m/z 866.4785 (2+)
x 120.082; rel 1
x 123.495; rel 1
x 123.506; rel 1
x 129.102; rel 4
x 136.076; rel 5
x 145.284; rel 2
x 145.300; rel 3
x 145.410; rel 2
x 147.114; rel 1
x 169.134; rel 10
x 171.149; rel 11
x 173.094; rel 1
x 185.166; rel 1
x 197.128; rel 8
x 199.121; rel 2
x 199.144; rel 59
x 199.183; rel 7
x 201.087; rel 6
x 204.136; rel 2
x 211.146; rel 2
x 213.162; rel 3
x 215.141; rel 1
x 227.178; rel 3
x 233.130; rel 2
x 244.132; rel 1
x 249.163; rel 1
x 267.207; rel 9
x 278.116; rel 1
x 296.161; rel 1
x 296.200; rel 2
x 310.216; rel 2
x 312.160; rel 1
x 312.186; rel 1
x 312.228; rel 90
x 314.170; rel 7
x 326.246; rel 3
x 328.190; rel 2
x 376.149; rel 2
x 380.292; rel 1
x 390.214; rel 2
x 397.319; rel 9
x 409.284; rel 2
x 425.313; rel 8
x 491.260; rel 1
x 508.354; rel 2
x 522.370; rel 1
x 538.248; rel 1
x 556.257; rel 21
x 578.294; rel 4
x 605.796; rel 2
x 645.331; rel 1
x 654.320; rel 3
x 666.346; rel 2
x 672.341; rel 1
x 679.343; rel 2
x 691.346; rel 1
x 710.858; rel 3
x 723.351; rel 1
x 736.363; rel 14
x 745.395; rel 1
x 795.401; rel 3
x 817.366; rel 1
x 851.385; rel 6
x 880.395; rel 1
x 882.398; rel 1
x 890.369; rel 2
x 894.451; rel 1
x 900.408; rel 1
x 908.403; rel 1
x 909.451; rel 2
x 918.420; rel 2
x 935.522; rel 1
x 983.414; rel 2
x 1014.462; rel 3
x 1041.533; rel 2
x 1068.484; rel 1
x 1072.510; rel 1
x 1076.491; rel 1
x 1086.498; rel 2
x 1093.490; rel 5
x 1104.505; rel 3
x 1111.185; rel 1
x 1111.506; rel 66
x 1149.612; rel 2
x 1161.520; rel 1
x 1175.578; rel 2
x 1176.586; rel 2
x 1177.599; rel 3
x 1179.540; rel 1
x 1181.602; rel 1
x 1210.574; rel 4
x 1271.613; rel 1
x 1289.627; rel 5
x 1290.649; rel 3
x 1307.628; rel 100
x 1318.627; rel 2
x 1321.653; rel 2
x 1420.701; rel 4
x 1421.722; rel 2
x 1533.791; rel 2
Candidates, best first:
1. VVLIPVPYDGTSTWGK	good, 90%
PTMs: none
Theoretical neutral mass: 1730.9243 Da
Cleavages seen: 14 of 15
Protein match: Agmatinase (Celly_2063, F0REB0)
Location: 22-37
Observed mass: 1730.942 Da
Order not shown by the fragments: none
Marked peaks: 147.114 -> y1 | 204.136 -> y2 | 390.214 -> y3 | 491.260 -> y4 | 578.294 -> y5 | 679.343 -> y6 | 736.363 -> y7 | 851.385 -> y8 | 1014.462 -> y9 | 1111.506 -> y10 | 556.257 -> y10^2+ | 1210.574 -> y11 | 605.796 -> y11^2+ | 1307.628 -> y12 | 654.320 -> y12^2+ | 1420.701 -> y13 | 710.858 -> y13^2+ | 1533.791 -> y14 | 199.144 -> b2 | 312.228 -> b3 | 425.313 -> b4 | 522.370 -> b5 | 129.102 -> y1-H2O | 1093.490 -> y10-H2O | 1289.627 -> y12-H2O | 171.149 -> a2 | 397.319 -> a4 | 169.134 -> int(PV-CO) | 185.166 -> int(VL-CO) | 197.128 -> int(PV) | 211.146 -> int(IP) | 213.162 -> int(VL) | 227.178 -> int(LI) | 326.246 -> int(VLI) | 376.149 -> int(PYD) | 136.076 -> imm Y

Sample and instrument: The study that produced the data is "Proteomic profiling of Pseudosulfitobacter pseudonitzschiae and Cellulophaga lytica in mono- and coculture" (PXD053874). Organisms in this study: Cellulophaga lytica and Pseudosulfitobacter pseudonitzschiae. The protease here was trypsin. Peptides were fragmented with HCD and the spectra were recorded on Orbitrap Exploris 480.